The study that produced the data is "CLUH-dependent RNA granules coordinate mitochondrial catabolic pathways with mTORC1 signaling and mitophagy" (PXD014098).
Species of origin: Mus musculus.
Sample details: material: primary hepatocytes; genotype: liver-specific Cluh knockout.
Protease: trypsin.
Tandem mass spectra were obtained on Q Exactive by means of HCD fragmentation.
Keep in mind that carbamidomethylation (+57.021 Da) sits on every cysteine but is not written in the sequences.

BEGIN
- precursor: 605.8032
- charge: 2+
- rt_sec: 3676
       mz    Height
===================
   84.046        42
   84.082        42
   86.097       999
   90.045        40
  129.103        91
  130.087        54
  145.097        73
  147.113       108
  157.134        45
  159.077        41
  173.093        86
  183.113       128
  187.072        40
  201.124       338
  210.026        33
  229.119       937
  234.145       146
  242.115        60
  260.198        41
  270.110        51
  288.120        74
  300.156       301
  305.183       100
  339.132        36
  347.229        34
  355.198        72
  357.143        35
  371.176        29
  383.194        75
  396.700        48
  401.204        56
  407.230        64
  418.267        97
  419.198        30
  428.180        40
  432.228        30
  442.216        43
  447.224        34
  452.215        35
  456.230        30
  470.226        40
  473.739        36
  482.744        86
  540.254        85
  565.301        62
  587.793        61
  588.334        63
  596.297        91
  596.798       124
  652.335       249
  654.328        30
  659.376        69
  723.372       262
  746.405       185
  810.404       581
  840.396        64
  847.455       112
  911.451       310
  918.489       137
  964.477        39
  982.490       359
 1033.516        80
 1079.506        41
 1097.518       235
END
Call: IDATSASM[Oxidation]LASK
Est. probability: 99%
Modifications: oxidation on M8; Chemical formula: C49H87N13O20S; Calculated mass: 1209.5911 Da; Error: +0.6 ppm; Bonds covered: 11 of 11; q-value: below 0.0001; Source protein: Protein disulfide-isomerase A4 (Pdia4, P08003); Position in protein: 113-124; Taxon: Mus musculus; Precursor neutral mass: 1209.592 Da; Residues whose order the peaks leave open: none
What each peak is:
m/z 147.113: y1
m/z 234.145: y2
m/z 305.183: y3
m/z 418.267: y4
m/z 565.301: y5
m/z 652.335: y6
m/z 723.372: y7
m/z 810.404: y8
m/z 911.451: y9
m/z 456.230: y9++
m/z 982.490: y10
m/z 1097.518: y11
m/z 229.119: b2
m/z 300.156: b3
m/z 401.204: b4
m/z 129.103: y1-H2O
m/z 130.087: y1-NH3
m/z 588.334: y6-CH4SO
m/z 659.376: y7-CH4SO
m/z 746.405: y8-CH4SO
m/z 396.700: y8-H2O++
m/z 847.455: y9-CH4SO
m/z 447.224: y9-H2O++
m/z 918.489: y10-CH4SO
m/z 964.477: y10-H2O
m/z 482.744: y10-H2O++
m/z 1033.516: y11-CH4SO
m/z 1079.506: y11-H2O
m/z 540.254: y11-H2O++
m/z 383.194: b4-H2O
m/z 470.226: b5-H2O
m/z 201.124: a2
m/z 596.798: precursor-H2O++
m/z 145.097: int(AT-CO)
m/z 159.077: int(SA)
m/z 173.093: int(AT)
m/z 187.072: int(DA)
m/z 270.110: int(DAT-H2O)
m/z 288.120: int(DAT)
m/z 419.198: int(ASM[Oxidation]L)
m/z 84.082: immonium K-NH3
m/z 86.097: immonium L/I